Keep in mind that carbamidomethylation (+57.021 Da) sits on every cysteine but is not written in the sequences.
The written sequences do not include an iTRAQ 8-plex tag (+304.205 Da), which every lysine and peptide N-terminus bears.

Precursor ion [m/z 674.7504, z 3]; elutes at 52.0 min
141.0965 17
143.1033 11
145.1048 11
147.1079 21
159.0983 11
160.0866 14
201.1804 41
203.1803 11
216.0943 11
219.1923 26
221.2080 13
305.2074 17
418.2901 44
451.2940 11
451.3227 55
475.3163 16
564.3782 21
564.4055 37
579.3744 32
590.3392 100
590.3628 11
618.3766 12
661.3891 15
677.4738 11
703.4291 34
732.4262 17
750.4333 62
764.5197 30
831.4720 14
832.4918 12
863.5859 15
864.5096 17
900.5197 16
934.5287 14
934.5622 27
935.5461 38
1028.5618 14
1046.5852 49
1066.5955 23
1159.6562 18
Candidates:
  IGDLQSQIVSLLK 99%
Chemical formula: C77[13C]14H160N22[15N]2O26
Monoisotopic mass: 2021.2346 Da
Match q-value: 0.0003
From protein: Collagen alpha-3(VI) chain (Col6a3, E9PWQ3)
Species: Mus musculus
Interpreted peaks: 418.2901 [b1] | 451.3227 [y1] | 475.3163 [b2] | 564.4055 [y2] | 590.3392 [b3] | 677.4738 [y3] | 703.4291 [b4] | 764.5197 [y4] | 831.4720 [b5] | 863.5859 [y5] | 900.5197 [b6-H2O] | 1028.5618 [b7-H2O] | 1046.5852 [b7] | 1159.6562 [b8]

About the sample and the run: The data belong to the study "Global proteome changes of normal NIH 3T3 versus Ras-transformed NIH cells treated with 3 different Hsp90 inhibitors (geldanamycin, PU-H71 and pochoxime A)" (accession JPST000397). Organism(s): Mus musculus. Cell pellets after 24 h inhibitor or DMSO treatment; tryptic digestion, iTRAQ 8-plex labelling, peptide fractionation, LC-MS/MS on TripleTOF 5600, quantification with ProteinPilot. Sample details: material: cultured fibroblast cells; time: 24 h treatment; medium: DMEM with 10% fetal bovine serum; mixed in run: normal NIH-3T3 and Ras-transformed NIH-3T3 cells treated with vehicle (DMSO), geldanamycin, PU-H71 or pochoxime A. Peptides were generated by digestion with trypsin. Acquisition instrument: TripleTOF 5600.